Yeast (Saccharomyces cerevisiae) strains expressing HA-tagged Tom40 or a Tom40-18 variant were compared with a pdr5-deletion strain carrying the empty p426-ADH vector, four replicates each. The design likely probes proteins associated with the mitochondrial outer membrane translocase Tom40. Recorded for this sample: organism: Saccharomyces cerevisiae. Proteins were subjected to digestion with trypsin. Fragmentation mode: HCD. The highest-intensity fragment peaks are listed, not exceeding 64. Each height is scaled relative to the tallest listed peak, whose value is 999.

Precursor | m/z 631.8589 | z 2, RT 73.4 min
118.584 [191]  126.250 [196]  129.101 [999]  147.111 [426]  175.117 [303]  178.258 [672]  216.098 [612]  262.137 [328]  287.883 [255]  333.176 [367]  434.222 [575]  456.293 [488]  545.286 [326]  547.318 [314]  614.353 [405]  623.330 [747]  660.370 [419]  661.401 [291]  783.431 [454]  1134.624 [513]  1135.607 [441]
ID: KFNNVLLTADK, 99%
Modified residues: none
Molecular formula: C57H95N15O17
Precursor mass error: +0.2 ppm
Order not shown by the fragments: F2-L6
Peak assignments: y1-H2O = 129.101, y4 = 434.222, y10 = 1134.624, y1 = 147.111, y3 = 333.176, y2 = 262.137, y5 = 547.318